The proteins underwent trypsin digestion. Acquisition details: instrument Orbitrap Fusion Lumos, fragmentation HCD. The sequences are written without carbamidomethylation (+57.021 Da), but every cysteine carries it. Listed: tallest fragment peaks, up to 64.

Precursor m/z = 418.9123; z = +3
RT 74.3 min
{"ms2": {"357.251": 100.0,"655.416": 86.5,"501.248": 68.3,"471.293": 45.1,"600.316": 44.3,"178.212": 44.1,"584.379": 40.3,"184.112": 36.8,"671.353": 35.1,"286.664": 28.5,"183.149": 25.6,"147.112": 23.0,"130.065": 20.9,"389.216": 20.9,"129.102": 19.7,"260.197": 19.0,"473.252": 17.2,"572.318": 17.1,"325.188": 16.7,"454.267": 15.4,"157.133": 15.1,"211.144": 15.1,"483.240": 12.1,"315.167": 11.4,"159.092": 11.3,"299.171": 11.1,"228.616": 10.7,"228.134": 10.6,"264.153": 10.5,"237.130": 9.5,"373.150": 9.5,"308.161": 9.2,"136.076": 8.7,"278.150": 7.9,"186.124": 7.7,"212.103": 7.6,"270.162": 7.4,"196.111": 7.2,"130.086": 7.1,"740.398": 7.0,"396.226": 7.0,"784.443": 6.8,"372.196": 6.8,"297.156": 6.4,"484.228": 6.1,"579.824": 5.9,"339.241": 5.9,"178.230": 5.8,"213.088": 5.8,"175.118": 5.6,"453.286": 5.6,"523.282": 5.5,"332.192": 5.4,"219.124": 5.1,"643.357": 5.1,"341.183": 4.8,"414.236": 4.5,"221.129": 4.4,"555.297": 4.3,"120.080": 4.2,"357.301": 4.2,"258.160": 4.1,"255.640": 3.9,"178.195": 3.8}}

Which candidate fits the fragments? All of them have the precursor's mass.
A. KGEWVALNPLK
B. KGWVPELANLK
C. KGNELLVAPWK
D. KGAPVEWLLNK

A, i.e. KGEWVALNPLK.

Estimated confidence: 99%
Explained peaks: 147.112 -> y1, 260.197 -> y2, 357.251 -> y3, 471.293 -> y4, 584.379 -> y5, 655.416 -> y6, 186.124 -> b2, 315.167 -> b3, 501.248 -> b4, 600.316 -> b5, 671.353 -> b6, 784.443 -> b7, 129.102 -> y1-H2O, 130.086 -> y1-NH3, 339.241 -> y3-H2O, 453.286 -> y4-H2O, 454.267 -> y4-NH3, 297.156 -> b3-H2O, 483.240 -> b4-H2O, 473.252 -> a4, 572.318 -> a5, 643.357 -> a6, 183.149 -> internal PL-CO, 211.144 -> internal PL, 212.103 -> internal NP, 228.134 -> internal LN, 299.171 -> internal ALN, 325.188 -> internal LNP, 373.150 -> internal GEW, 396.226 -> internal ALNP, 159.092 -> imm(W)